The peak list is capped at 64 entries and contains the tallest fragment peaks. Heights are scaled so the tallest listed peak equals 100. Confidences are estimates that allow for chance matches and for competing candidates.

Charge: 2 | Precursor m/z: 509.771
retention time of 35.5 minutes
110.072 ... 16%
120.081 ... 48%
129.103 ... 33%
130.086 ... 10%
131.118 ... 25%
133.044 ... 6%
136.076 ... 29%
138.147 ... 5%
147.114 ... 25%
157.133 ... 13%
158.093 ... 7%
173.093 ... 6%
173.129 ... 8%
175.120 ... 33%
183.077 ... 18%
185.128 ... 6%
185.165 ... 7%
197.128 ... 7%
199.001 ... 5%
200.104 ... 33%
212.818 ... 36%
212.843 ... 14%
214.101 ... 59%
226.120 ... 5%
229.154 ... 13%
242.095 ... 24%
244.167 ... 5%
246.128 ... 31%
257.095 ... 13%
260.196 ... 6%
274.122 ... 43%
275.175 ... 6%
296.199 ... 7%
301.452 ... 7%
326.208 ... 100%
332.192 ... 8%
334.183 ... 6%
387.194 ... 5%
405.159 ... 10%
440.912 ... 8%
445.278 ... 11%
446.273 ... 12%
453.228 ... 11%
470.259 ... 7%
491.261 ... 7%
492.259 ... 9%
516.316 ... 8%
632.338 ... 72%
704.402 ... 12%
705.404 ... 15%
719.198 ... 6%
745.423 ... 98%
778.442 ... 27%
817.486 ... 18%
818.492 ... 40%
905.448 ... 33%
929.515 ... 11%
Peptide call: IC(cam)LGESLAR [moderate, 75%]; else LC(cam)IGESLAR [very low, 20%]
Fragment ions (best match):
imm. C(cam) 133.044
y1-NH3 158.093
y1 175.120
a2 246.128
b2 274.122
y4 446.273
y8²⁺ 453.228
y6 632.338
y7 745.423
y8 905.448

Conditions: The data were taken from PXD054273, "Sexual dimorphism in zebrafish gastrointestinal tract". In terms of species, the sample is from Danio rerio. The sample: material: gastrointestinal tract. Proteins were digested with trypsin. Spectra from Q Exactive HF, fragmentation method HCD.